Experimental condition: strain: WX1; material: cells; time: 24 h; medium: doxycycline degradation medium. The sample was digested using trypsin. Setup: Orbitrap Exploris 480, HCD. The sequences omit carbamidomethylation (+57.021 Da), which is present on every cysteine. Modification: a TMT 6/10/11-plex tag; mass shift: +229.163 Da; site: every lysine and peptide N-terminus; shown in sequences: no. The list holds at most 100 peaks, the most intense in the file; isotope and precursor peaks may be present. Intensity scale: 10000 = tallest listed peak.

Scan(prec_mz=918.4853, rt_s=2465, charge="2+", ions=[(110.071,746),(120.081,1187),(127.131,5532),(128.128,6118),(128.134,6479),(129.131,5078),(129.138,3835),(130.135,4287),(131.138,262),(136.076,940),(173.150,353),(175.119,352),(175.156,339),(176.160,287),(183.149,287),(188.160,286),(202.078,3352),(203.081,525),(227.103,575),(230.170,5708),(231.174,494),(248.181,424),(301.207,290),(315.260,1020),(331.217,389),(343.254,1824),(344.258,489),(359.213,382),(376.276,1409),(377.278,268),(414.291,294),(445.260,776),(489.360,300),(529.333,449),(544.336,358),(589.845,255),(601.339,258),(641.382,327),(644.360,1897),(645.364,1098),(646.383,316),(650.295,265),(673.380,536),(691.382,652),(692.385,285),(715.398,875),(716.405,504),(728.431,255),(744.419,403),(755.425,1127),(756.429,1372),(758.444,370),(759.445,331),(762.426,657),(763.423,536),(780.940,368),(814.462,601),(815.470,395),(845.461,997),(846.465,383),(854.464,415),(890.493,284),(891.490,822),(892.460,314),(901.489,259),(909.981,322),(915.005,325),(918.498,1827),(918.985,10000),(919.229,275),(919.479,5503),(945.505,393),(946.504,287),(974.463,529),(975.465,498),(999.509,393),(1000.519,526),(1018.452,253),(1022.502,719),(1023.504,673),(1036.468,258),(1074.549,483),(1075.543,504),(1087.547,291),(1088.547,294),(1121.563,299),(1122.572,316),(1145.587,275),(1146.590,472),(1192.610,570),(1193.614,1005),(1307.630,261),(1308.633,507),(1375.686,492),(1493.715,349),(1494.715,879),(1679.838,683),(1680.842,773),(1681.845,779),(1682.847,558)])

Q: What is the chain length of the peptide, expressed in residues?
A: Residues: 12.

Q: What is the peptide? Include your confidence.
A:
1. LWDAVMEAGKEE 99%

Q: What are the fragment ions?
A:
691.382,y4
762.426,y5
1022.502,y7
1121.563,y8
1192.610,y9
1307.630,y10
1493.715,y11
343.254,b1
529.333,b2
644.360,b3
715.398,b4
814.462,b5
945.505,b6
1074.549,b7
1145.587,b8
315.260,a1
230.170,intact tag
127.131,reporter ion
128.128,reporter ion
128.134,reporter ion
129.131,reporter ion
129.138,reporter ion
130.135,reporter ion
131.138,reporter ion
231.174,intact tag M+1
344.258,b1 M+1
645.364,b3 M+1
692.385,y4 M+1
716.405,b4 M+1
763.423,y5 M+1
815.470,b5 M+1
946.504,b6 M+1
1023.504,y7 M+1
1075.543,b7 M+1
1122.572,y8 M+1

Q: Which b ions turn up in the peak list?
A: b1, b2, b3, b4, b5, b6, b7 and b8.

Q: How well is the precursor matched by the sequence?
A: The calculated m/z comes out at 918.4843, for an error of +1.1 ppm.